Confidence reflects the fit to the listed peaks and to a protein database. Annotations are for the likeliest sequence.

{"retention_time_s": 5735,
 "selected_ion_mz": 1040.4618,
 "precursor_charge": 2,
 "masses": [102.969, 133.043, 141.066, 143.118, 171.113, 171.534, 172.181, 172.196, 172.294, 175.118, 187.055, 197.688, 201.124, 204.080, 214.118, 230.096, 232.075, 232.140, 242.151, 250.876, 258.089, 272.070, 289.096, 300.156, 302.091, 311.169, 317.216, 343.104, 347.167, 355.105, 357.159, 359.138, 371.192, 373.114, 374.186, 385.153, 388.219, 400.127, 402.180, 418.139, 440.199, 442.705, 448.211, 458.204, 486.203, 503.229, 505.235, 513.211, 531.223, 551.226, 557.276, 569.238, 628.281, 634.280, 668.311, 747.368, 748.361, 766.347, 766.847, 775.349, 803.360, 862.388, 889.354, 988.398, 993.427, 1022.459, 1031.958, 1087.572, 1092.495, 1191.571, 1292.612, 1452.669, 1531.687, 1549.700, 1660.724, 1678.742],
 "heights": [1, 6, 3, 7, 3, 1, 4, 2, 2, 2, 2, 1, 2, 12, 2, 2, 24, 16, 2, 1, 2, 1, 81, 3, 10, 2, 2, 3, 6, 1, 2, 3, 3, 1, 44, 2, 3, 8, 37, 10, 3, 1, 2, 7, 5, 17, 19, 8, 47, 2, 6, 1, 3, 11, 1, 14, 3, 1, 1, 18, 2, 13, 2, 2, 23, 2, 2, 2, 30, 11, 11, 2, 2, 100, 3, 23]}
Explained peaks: 175.118: y_1; 232.140: y_2; 347.167: y_3; 448.211: y_4; 505.235: y_5; 634.280: y_6; 747.368: y_7; 862.388: y_8; 993.427: y_9; 1092.495: y_10; 1191.571: y_11; 1292.612: y_12; 1549.700: y_14; 775.349: y_14++; 1678.742: y_15; 232.075: b_2; 289.096: b_3; 402.180: b_4; 531.223: b_5; 628.281: b_6; 889.354: b_8; 1531.687: y_14-H2O; 766.347: y_14-H2O++; 766.847: y_14-NH3++; 1660.724: y_15-H2O; 513.211: b_5-H2O; 133.043: a_1; 204.080: a_2; 374.186: a_4; 503.229: a_5; 1031.958: precursor-NH3++; 143.118: internal GI-CO; 171.113: internal GI; 201.124: internal TV; 230.096: internal PC[+57.0215]-CO; 242.151: internal AGI; 258.089: internal PC[+57.0215]; 300.156: internal GIE; 359.138: internal PC[+57.0215]T; 371.192: internal AGIE; 458.204: internal PC[+57.0215]TV; 557.276: internal PC[+57.0215]TVV
Candidate peptides:
- C[+57.0215]AGIEPC[+57.0215]TVVMDLEGTDGR (prob. 99%)
Modifications: carbamidomethylation on C1 and carbamidomethylation on C7 | Calculated mass: 2078.9071 Da | Bonds covered: 17 of 18 | Observed mass: 2078.909 Da

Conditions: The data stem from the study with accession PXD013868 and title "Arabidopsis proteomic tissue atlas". Sample species: Arabidopsis thaliana. Recorded for this sample: strain: Columbia-0; genotype: wild type. Proteolysis was carried out with trypsin. The fragmentation method was HCD, and the measurements were made on Q Exactive HF.